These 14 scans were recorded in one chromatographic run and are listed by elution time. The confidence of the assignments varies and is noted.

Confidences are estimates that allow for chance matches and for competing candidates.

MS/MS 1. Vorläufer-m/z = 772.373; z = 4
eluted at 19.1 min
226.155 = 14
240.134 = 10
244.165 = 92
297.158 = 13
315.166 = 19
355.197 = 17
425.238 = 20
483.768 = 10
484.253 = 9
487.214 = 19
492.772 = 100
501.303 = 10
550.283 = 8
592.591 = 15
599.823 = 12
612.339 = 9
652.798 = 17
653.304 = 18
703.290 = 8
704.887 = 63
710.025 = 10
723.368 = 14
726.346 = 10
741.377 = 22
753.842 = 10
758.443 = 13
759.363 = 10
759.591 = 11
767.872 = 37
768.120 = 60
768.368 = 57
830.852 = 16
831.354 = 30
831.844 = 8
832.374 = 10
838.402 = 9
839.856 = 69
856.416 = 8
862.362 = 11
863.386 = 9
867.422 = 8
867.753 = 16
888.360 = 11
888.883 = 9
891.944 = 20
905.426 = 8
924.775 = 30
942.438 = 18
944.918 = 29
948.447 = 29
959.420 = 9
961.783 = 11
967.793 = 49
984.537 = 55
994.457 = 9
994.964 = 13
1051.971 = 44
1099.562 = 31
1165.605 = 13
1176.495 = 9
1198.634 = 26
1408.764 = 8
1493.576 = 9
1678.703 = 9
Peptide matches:
  GKEGDSEKESEKSDGDPIVDPEKEKEPK - 99%
Intensity explained: 85% | Backbone bonds with an ion: 15 of 27 | Taxon: Homo sapiens | Order not shown by the fragments: G1-K2, G4-D5, S6-E7, K8-E11, S13-D16, P21-E22, K23-E24, P27-K28
Identified fragments:
244.165	y_2
501.303	y_4
758.443	y_6
984.537	y_8
492.772	y_8 2+
1099.562	y_9
550.283	y_9 2+
1198.634	y_10
599.823	y_10 2+
1408.764	y_12
704.887	y_12 2+
891.944	y_16 2+
867.422	y_23 3+
924.775	y_25 3+
967.793	y_26 3+
315.166	b_3
487.214	b_5
703.290	b_7
1176.495	b_11
652.798	b_12 2+
1678.703	b_16
839.856	b_16 2+
592.591	b_17 3+
944.918	b_18 2+
994.457	b_19 2+
1051.971	b_20 2+
905.426	b_25 3+
948.447	b_26 3+
226.155	y_2-H2O
355.197	y_3-H2O
612.339	y_5-H2O
483.768	y_8-H2O 2+
484.253	y_8-NH3 2+
297.158	b_3-H2O
830.852	b_16-H2O 2+
767.872	precursor-H2O 4+
768.120	precursor-NH3 4+
425.238	internal DPIV
741.377	internal PEKEKE
653.304	b_12 2+ iso1
768.368	precursor-NH3 4+ iso1
831.354	b_16-H2O 2+ iso1
867.753	y_23 3+ iso1
994.964	b_19 2+ iso1

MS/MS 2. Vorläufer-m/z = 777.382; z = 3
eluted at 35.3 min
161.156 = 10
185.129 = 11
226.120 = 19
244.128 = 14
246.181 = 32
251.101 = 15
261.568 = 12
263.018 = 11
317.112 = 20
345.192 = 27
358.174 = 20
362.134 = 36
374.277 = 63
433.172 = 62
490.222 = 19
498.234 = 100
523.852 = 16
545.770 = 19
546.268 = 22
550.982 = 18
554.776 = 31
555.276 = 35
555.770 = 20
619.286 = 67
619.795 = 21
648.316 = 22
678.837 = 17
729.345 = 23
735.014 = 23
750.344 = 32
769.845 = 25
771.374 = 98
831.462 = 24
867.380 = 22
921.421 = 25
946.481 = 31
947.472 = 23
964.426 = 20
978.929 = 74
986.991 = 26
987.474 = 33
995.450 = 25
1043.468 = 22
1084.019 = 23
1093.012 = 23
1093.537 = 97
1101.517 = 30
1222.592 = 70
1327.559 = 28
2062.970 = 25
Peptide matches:
  KN[Deamidated]NHQEDKIEFDNEVDKVK - 40%
  KNN[Deamidated]HQEDKIEFDNEVDKVK - 35%
  KNNHQ[Deamidated]EDKIEFDNEVDKVK - 25%
Taxon: Homo sapiens
Identified fragments (first sequence):
246.181	y_2
374.277	y_3
831.462	y_7
946.481	y_8
1093.537	y_9
1222.592	y_10
986.991	y_16 2+
1101.517	y_18 2+
244.128	b_2
358.174	b_3
995.450	b_8
498.234	b_8 2+
554.776	b_9 2+
619.286	b_10 2+
750.344	b_12 2+
921.421	b_15 2+
978.929	b_16 2+
1093.012	y_18-NH3 2+
226.120	b_2-H2O
545.770	b_9-H2O 2+
546.268	b_9-NH3 2+
1084.019	b_18-NH3 2+
771.374	precursor-H2O 3+
555.276	b_9 2+ iso1

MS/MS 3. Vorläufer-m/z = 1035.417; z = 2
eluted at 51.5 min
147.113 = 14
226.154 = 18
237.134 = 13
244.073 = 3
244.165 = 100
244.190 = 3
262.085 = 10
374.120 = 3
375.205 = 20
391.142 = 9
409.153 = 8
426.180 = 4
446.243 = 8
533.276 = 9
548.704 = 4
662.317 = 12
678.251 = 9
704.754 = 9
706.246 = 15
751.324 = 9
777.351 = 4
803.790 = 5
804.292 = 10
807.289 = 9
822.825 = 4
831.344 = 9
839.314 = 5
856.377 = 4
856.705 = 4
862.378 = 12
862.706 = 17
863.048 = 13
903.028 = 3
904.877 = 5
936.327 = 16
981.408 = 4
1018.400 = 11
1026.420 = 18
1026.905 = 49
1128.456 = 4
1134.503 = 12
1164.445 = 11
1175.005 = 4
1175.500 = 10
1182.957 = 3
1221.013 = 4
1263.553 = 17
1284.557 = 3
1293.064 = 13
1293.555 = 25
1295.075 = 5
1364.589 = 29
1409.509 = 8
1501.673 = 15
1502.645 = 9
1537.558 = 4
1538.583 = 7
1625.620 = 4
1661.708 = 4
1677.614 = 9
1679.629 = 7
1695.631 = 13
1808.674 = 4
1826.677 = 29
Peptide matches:
  C[Carbamidomethyl]TFC[Carbamidomethyl]HTEVEEDESAMPK - 99%
Intensity explained: 72% | Backbone bonds with an ion: 14 of 16 | Taxon: Homo sapiens | Order not shown by the fragments: C1-T2, V8-E9
Identified fragments:
147.113	y_1
244.165	y_2
375.205	y_3
446.243	y_4
533.276	y_5
662.317	y_6
777.351	y_7
1134.503	y_10
1263.553	y_11
1364.589	y_12
751.324	y_13 2+
831.344	y_14 2+
904.877	y_15 2+
262.085	b_2
409.153	b_3
706.246	b_5
807.289	b_6
936.327	b_7
1164.445	b_9
704.754	b_11 2+
1537.558	b_12
1695.631	b_14
1826.677	b_15
226.154	y_2-H2O
1018.400	y_9-NH3
822.825	y_14-NH3 2+
244.073	b_2-H2O
391.142	b_3-H2O
803.790	b_13-H2O 2+
1677.614	b_14-H2O
839.314	b_14-H2O 2+
1808.674	b_15-H2O
678.251	a_5
1026.420	precursor-H2O 2+
1026.905	precursor-NH3 2+
374.120	internal EED
804.292	b_13-H2O 2+ iso1

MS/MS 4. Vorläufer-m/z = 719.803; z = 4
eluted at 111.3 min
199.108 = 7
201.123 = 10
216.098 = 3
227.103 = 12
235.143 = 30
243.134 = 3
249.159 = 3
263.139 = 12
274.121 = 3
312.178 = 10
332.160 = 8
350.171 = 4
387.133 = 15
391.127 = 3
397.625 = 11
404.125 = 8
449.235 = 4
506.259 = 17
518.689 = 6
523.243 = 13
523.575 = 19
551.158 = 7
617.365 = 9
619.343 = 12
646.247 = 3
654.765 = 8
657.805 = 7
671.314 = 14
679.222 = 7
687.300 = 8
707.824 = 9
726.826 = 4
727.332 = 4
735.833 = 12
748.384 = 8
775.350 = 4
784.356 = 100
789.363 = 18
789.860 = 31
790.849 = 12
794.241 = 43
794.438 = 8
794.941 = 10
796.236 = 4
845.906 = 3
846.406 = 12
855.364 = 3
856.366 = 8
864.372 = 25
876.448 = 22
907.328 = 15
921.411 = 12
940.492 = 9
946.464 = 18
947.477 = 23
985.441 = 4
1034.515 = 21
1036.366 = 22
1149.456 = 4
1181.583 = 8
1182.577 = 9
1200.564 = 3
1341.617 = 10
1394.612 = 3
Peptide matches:
  C[Carbamidomethyl]TEC[Carbamidomethyl]QDIELC[Carbamidomethyl]PEC[Carbamidomethyl]FSAGAEIGHHR - 99%
Intensity explained: 64% | Backbone bonds with an ion: 19 of 23 | Taxon: Homo sapiens | Order not shown by the fragments: C1-E3, G17-A18, H23-R24
Identified fragments:
312.178	y_2
449.235	y_3
506.259	y_4
619.343	y_5
748.384	y_6
876.448	y_8
947.477	y_9
1034.515	y_10
1181.583	y_11
1341.617	y_12
671.314	y_12 2+
735.833	y_13 2+
784.356	y_14 2+
523.243	y_14 3+
864.372	y_15 2+
985.441	y_17 2+
391.127	b_3
551.158	b_4
679.222	b_5
794.241	b_6
907.328	b_7
1036.366	b_8
1149.456	b_9
726.826	y_13-H2O 2+
775.350	y_14-H2O 2+
855.364	y_15-H2O 2+
199.108	internal PE-CO
216.098	internal SAG
227.103	internal PE
243.134	internal IE
274.121	internal LC[Carbamidomethyl]
387.133	internal C[Carbamidomethyl]PE
404.125	internal C[Carbamidomethyl]QD
523.575	y_14 3+ iso1
727.332	y_13-H2O 2+ iso1
1182.577	y_11 iso1

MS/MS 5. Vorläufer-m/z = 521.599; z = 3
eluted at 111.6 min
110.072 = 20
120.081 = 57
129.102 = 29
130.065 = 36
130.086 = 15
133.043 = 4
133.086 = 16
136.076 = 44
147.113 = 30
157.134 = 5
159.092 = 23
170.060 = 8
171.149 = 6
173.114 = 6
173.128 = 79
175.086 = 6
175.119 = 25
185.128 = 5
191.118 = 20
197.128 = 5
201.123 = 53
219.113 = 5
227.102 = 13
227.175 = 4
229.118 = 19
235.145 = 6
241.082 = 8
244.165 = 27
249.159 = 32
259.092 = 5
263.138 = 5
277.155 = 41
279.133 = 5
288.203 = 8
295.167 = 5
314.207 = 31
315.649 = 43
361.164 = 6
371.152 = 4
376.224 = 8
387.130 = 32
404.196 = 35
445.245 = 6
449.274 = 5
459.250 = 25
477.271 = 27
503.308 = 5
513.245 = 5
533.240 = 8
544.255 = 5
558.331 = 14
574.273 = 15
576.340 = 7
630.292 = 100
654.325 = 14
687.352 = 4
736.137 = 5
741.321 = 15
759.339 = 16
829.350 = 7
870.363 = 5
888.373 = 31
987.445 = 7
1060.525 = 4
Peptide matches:
  SILYVVEEPEC[Carbamidomethyl]PK - 99%
Intensity explained: 68% | Backbone bonds with an ion: 11 of 12 | Taxon: Homo sapiens | Order not shown by the fragments: S1-I2
Identified fragments:
147.113	y_1
244.165	y_2
404.196	y_3
533.240	y_4
630.292	y_5
315.649	y_5 2+
759.339	y_6
888.373	y_7
987.445	y_8
201.123	b_2
314.207	b_3
477.271	b_4
576.340	b_5
129.102	y_1-H2O
130.086	y_1-NH3
741.321	y_6-H2O
870.363	y_7-H2O
558.331	b_5-H2O
173.128	a_2
449.274	a_4
227.102	internal EP
227.175	internal IL
229.118	internal VE
235.145	internal YV-CO
241.082	internal EE-H2O
249.159	internal LY-CO
259.092	internal EE
263.138	internal YV
277.155	internal LY
376.224	internal LYV
387.130	internal PEC[Carbamidomethyl]
133.043	imm C(cam)
136.076	imm Y

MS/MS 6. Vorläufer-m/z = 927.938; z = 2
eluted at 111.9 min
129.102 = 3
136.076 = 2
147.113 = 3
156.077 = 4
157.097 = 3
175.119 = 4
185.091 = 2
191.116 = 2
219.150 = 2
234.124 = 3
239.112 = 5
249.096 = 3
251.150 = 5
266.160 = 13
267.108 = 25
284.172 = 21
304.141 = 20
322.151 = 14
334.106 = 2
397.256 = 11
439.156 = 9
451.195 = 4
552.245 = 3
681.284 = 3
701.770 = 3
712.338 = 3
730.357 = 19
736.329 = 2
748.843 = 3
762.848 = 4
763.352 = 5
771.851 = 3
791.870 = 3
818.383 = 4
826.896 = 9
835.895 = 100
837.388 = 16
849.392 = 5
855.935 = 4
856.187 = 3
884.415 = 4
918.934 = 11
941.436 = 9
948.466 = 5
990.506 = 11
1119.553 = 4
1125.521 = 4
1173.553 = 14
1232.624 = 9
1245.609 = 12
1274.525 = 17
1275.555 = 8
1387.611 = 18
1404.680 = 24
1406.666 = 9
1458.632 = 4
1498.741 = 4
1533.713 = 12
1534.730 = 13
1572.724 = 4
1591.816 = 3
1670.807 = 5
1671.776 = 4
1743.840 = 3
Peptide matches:
  SPHEGDLEFISMDLHK - 99%
Intensity explained: 64% | Backbone bonds with an ion: 11 of 15 | Taxon: Homo sapiens | Order not shown by the fragments: G5-D6, F9-I10, S11-D13
Identified fragments:
147.113	y_1
284.172	y_2
397.256	y_3
730.357	y_6
990.506	y_8
1119.553	y_9
1232.624	y_10
1404.680	y_12
1533.713	y_13
1670.807	y_14
835.895	y_14 2+
884.415	y_15 2+
185.091	b_2
322.151	b_3
451.195	b_4
736.329	b_7
1125.521	b_10
1458.632	b_13
129.102	y_1-H2O
266.160	y_2-H2O
712.338	y_6-H2O
826.896	y_14-H2O 2+
304.141	b_3-H2O
157.097	a_2
918.934	precursor-H2O 2+
239.112	internal HE-CO
251.150	internal LH
267.108	internal HE
334.106	internal SMD
439.156	internal HEGD

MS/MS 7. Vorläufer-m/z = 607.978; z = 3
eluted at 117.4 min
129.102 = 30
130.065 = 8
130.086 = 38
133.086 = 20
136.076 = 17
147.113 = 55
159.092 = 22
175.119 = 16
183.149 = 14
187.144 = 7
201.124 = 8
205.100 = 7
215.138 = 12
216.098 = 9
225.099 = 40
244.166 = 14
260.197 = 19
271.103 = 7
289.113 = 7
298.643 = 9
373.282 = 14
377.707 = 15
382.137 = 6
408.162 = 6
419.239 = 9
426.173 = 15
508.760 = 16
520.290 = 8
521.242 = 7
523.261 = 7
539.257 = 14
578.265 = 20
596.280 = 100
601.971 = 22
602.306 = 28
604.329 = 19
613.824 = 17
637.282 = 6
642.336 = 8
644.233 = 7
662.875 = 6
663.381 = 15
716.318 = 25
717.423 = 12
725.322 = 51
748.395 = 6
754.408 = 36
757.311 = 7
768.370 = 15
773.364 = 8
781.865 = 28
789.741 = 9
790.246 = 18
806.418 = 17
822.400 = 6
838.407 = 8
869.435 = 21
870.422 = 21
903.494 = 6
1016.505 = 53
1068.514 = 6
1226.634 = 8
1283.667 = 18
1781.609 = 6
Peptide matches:
  HSNSLGPIFDHEDLLK - 99%
Intensity explained: 70% | Backbone bonds with an ion: 10 of 15 | Taxon: Homo sapiens | Order not shown by the fragments: H1-S2, N3-S4, P7-I8, H11-D13
Identified fragments:
147.113	y_1
260.197	y_2
373.282	y_3
187.144	y_3 2+
754.408	y_6
377.707	y_6 2+
869.435	y_7
1016.505	y_8
508.760	y_8 2+
1226.634	y_10
613.824	y_10 2+
1283.667	y_11
642.336	y_11 2+
225.099	b_2
426.173	b_4
539.257	b_5
596.280	b_6
298.643	b_6 2+
806.418	b_8
1068.514	b_10
725.322	b_13 2+
781.865	b_14 2+
838.407	b_15 2+
129.102	y_1-H2O
130.086	y_1-NH3
408.162	b_4-H2O
521.242	b_5-H2O
578.265	b_6-H2O
716.318	b_13-H2O 2+
601.971	precursor-H2O 3+
602.306	precursor-NH3 3+
201.124	internal SL
271.103	internal SNS-H2O
289.113	internal SNS
382.137	internal DHE

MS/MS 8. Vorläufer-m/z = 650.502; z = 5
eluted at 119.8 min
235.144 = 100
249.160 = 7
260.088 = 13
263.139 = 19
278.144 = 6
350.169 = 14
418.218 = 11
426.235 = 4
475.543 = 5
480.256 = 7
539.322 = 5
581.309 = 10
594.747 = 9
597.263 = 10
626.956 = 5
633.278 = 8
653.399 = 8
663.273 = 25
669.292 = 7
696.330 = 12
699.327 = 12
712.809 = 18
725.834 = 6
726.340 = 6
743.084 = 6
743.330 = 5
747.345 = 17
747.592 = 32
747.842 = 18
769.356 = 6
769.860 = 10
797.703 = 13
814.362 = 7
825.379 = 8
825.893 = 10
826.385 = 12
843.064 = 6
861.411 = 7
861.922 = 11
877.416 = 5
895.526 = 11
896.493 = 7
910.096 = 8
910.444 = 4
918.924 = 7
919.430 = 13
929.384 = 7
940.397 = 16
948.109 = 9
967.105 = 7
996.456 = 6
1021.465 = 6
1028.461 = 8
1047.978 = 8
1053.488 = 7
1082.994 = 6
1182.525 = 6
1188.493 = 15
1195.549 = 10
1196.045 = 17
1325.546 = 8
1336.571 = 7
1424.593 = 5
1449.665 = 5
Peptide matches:
  YVSGDVTHPQAGAEDALIVHC[Carbamidomethyl]VDDSGHWGR - 99%
Intensity explained: 55% | Backbone bonds with an ion: 19 of 29 | Taxon: Homo sapiens | Order not shown by the fragments: Y1-V2, D5-T7, P9-Q10, A11-E14, S25-G26, W28-R30
Identified fragments:
418.218	y_3
278.144	y_4 2+
699.327	y_6
814.362	y_7
929.384	y_8
1028.461	y_9
1188.493	y_10
594.747	y_10 2+
1325.546	y_11
663.273	y_11 2+
1424.593	y_12
712.809	y_12 2+
475.543	y_12 3+
769.356	y_13 2+
825.893	y_14 2+
861.411	y_15 2+
918.924	y_16 2+
1082.994	y_20 2+
1195.549	y_22 2+
843.064	y_23 3+
948.109	y_26 3+
967.105	y_27 3+
263.139	b_2
350.169	b_3
235.144	a_2
260.088	internal SGD
769.860	y_13 2+ iso1
919.430	y_16 2+ iso1
1196.045	y_22 2+ iso1

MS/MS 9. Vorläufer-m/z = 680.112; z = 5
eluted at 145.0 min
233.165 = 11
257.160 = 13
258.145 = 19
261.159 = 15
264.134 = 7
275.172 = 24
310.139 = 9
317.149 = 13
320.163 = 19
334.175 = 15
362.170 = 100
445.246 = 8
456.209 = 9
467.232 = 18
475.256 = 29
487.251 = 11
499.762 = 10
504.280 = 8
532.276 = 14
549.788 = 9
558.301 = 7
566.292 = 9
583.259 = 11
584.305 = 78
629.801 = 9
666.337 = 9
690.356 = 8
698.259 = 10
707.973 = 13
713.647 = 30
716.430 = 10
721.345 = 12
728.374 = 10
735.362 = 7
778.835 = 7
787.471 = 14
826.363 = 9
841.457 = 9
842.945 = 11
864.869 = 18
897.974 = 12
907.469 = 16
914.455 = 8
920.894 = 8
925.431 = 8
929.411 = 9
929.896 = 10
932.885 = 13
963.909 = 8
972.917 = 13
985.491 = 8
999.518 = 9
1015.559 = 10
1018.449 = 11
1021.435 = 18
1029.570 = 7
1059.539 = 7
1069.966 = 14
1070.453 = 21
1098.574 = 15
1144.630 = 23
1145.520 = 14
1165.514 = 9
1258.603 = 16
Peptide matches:
  LGYVTGHIWAC[Carbamidomethyl]PPSEGDDYIFHC[Carbamidomethyl]HPPDQK - 99%
Intensity explained: 48% | Backbone bonds with an ion: 15 of 28 | Taxon: Homo sapiens | Order not shown by the fragments: L1-Y3, V4-H7, W9-A10, G16-D18, Y19-I20, H22-H24, P26-D27, Q28-K29
Identified fragments:
275.172	y_2
487.251	y_4
584.305	y_5
1018.449	y_8
1165.514	y_9
583.259	y_9 2+
721.345	y_11 2+
864.869	y_14 2+
929.411	y_15 2+
972.917	y_16 2+
1021.435	y_17 2+
1069.966	y_18 2+
713.647	y_18 3+
334.175	b_3
728.374	b_7
841.457	b_8
1098.574	b_10
549.788	b_10 2+
1258.603	b_11
629.801	b_11 2+
257.160	y_2-H2O
258.145	y_2-NH3
566.292	y_5-H2O
920.894	y_15-NH3 2+
963.909	y_16-H2O 2+
233.165	internal IF-CO
261.159	internal IF
310.139	internal PPD
320.163	internal GYV

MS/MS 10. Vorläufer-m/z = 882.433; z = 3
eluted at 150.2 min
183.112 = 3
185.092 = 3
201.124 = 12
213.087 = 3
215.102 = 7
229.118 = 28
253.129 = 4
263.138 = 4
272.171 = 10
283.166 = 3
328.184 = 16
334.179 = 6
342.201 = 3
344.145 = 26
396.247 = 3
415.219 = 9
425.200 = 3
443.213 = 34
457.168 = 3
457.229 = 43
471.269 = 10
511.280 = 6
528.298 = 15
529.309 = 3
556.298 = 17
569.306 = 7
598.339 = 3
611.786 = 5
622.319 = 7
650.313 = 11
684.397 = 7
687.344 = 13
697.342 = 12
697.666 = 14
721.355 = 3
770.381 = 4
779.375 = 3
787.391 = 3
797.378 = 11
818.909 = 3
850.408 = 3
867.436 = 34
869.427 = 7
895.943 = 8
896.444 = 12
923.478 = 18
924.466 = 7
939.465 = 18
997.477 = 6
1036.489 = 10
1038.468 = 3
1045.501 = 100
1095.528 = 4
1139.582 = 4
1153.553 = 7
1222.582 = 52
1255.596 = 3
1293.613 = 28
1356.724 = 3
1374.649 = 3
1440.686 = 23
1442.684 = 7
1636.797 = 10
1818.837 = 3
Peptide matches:
  LDLDVPDSGPPVFAPSN[Deamidated]HVSEAQPR - 99%
Intensity explained: 73% | Backbone bonds with an ion: 16 of 24 | Taxon: Homo sapiens | Order not shown by the fragments: L1-D2, P6-D7, P15-N17, H18-V19, S20-E21, A22-Q23, P24-R25
Identified fragments:
272.171	y_2
471.269	y_4
687.344	y_6
923.478	y_8
1222.582	y_11
611.786	y_11 2+
1293.613	y_12
1440.686	y_13
770.381	y_14 2+
1636.797	y_15
818.909	y_15 2+
867.436	y_16 2+
895.943	y_17 2+
939.465	y_18 2+
1045.501	y_20 2+
229.118	b_2
342.201	b_3
457.229	b_4
556.298	b_5
1036.489	y_20-H2O 2+
201.124	a_2
185.092	internal PS
213.087	internal PD
215.102	internal DV
328.184	internal LDV
344.145	internal DLD
443.213	internal DLDV
896.444	y_17 2+ iso1

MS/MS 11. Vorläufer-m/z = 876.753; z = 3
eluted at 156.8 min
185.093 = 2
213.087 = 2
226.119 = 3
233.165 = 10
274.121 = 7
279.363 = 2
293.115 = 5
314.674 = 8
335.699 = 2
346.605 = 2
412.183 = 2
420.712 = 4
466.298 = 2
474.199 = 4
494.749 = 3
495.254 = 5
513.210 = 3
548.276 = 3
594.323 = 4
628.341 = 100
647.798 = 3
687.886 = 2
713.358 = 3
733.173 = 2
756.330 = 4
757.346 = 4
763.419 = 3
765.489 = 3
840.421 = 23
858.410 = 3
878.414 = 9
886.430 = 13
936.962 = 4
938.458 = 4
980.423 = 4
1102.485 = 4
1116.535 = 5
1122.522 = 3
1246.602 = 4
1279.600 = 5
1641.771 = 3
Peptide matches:
  SWAEGPQPPTAQVYEFPDPPTSAR - 90%
Intensity explained: 69% | Backbone bonds with an ion: 9 of 23 | Taxon: Homo sapiens | Order not shown by the fragments: S1-W2, A3-E4, G5-Q7, P8-A11, Q12-V13, P17-D18, P19-R24
Identified fragments:
628.341	y_6
314.674	y_6 2+
840.421	y_8
420.712	y_8 2+
1116.535	y_10
1279.600	y_11
936.962	y_17 2+
274.121	b_2
474.199	b_4
756.330	b_7
1122.522	b_11
1641.771	b_15
513.210	b_5-H2O
185.093	internal PD-CO
213.087	internal PD
226.119	internal PQ
293.115	internal YE
412.183	internal EGPQ
495.254	internal PPTAQ
594.323	internal PPTAQV

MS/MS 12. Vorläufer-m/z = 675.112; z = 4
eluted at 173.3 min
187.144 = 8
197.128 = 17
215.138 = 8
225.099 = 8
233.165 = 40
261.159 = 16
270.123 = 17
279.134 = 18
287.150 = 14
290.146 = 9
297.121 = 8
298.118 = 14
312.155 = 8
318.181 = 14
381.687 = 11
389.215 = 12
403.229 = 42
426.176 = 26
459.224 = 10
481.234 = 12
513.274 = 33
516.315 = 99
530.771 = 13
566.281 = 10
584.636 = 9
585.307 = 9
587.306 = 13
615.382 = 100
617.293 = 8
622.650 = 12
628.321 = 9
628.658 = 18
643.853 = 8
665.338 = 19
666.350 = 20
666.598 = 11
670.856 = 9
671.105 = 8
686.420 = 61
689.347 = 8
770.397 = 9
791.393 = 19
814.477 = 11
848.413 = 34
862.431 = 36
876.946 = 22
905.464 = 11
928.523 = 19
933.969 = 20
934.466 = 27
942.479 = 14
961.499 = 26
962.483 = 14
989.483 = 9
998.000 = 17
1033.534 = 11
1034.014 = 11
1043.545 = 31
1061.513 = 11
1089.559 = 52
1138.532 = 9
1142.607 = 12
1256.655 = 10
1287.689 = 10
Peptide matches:
  QWQLSHAQVLLHNVDNQAVLLDR - 90%
Intensity explained: 57% | Backbone bonds with an ion: 10 of 22 | Taxon: Homo sapiens | Order not shown by the fragments: Q1-H12, D22-R23
Identified fragments:
290.146	y_2
403.229	y_3
516.315	y_4
615.382	y_5
686.420	y_6
814.477	y_7
928.523	y_8
1043.545	y_9
1142.607	y_10
1256.655	y_11
942.479	b_16 2+
628.658	b_16 3+
513.274	y_9-H2O 2+
298.118	b_2-NH3
426.176	b_3-NH3
381.687	b_6-H2O 2+
481.234	b_8-H2O 2+
1061.513	b_9-NH3
530.771	b_9-H2O 2+
587.306	b_10-H2O 2+
1287.689	b_11-NH3
643.853	b_11-H2O 2+
876.946	b_15-NH3 2+
933.969	b_16-NH3 2+
998.000	b_17-NH3 2+
287.150	a_2
670.856	precursor-NH3 4+
225.099	internal SH
671.105	precursor-NH3 4+ iso1
934.466	b_16-NH3 2+ iso1

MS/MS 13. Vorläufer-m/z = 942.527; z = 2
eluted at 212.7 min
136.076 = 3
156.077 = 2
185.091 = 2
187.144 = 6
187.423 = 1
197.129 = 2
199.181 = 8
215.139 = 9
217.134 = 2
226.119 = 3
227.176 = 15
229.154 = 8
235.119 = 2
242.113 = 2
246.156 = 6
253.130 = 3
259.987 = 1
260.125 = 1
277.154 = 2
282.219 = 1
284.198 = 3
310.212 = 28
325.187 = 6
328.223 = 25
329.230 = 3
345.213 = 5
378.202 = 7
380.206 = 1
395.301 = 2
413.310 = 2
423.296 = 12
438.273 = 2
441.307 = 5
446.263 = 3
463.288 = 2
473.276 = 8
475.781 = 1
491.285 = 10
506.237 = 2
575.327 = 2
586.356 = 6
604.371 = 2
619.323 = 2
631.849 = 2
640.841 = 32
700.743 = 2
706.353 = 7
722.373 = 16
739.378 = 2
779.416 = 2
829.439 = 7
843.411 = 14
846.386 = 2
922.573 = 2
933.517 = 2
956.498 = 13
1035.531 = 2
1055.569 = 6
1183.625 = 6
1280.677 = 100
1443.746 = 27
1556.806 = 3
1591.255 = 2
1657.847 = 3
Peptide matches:
  ILTIYPQVLHSLMEAR - 99%
Intensity explained: 84% | Backbone bonds with an ion: 12 of 15 | Taxon: Homo sapiens | Order not shown by the fragments: M13-E14, A15-R16
Identified fragments:
246.156	y_2
506.237	y_4
619.323	y_5
706.353	y_6
843.411	y_7
956.498	y_8
1055.569	y_9
1183.625	y_10
1280.677	y_11
640.841	y_11 2+
1443.746	y_12
722.373	y_12 2+
829.439	y_14 2+
227.176	b_2
328.223	b_3
441.307	b_4
604.371	b_5
310.212	b_3-H2O
423.296	b_4-H2O
586.356	b_5-H2O
199.181	a_2
413.310	a_4
933.517	precursor-H2O 2+
187.144	internal LT-CO
197.129	internal LT-H2O
215.139	internal LT
226.119	internal PQ
277.154	internal IY
325.187	internal PQV
378.202	internal TIY
438.273	internal PQVL
491.285	internal LTIY
575.327	internal PQVLH
136.076	imm Y

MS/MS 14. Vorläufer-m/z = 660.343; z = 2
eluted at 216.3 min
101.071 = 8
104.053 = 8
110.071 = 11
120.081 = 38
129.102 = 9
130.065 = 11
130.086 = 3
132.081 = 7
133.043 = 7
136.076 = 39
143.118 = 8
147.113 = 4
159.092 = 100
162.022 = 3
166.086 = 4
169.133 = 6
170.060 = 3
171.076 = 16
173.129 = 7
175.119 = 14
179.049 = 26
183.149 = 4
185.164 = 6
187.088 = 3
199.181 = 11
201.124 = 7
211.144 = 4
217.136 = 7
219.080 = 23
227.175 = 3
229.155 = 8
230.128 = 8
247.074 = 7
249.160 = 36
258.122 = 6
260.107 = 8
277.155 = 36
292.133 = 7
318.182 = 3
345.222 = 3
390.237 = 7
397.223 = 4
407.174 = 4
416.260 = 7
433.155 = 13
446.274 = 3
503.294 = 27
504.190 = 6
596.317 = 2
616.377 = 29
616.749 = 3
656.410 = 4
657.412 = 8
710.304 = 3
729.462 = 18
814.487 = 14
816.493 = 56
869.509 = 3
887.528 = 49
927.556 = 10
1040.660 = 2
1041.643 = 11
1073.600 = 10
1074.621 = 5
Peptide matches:
  DMWASLLSAGIR - 99%
Intensity explained: 51% | Backbone bonds with an ion: 9 of 11 | Taxon: Homo sapiens | Order not shown by the fragments: D1-M2, G10-I11
Identified fragments:
175.119	y_1
345.222	y_3
416.260	y_4
503.294	y_5
616.377	y_6
729.462	y_7
816.493	y_8
887.528	y_9
1073.600	y_10
247.074	b_2
433.155	b_3
504.190	b_4
869.509	y_9-H2O
219.080	a_2
173.129	internal SL-CO
199.181	internal LL-CO
201.124	internal SL
227.175	internal LL
230.128	internal WA-CO
258.122	internal WA
104.053	imm M
159.092	imm W

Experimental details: The sample derives from Homo sapiens. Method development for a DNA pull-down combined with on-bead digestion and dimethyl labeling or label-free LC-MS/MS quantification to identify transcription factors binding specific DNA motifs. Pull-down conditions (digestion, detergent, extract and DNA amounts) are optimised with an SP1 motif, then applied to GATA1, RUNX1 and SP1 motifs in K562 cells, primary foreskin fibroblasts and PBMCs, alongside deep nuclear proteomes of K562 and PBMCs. Sample details: material: peripheral blood mononuclear cell nuclear extract; treatment: none (nuclear proteome); extract: nuclear extract, FASP digest; method: label-free, SAX fractionation; fraction: SAX pH 4. The proteins had been digested by trypsin. Peptide fragmentation: HCD.